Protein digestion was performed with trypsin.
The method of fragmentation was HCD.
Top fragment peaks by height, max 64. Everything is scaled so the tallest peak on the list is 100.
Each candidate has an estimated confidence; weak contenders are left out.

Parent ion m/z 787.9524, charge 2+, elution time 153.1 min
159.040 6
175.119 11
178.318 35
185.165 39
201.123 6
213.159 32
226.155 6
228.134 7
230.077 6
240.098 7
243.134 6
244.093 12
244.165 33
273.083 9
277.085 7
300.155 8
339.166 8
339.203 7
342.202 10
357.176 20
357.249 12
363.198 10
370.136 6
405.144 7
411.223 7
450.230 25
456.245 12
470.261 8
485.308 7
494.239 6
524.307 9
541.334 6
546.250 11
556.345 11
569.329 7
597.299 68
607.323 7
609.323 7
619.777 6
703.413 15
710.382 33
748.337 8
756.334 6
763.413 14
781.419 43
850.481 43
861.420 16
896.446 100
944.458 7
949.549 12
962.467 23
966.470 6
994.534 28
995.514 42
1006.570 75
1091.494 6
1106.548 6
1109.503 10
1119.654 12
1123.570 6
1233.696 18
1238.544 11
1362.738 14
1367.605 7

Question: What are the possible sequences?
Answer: VLENLGVFFAQLPK [very high]

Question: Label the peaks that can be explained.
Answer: y9 at 1006.57; y7 at 850.48; a2 at 185.17; y2 at 244.17; b2 at 213.16; internal-LEN at 357.18; y11 at 1233.70; y6 at 703.41; y12 at 1362.74; b4 at 456.25; y8 at 949.55; y10 at 1119.65; y3 at 357.25; y5 at 556.35; b3 at 342.20; internal-LENL at 470.26; internal-LEN-H2O at 339.17; b5 at 569.33; y4 at 485.31; internal-QLP at 339.20; b6-NH3 at 609.32; a5 at 541.33; internal-FFAQ at 494.24; y2-H2O at 226.16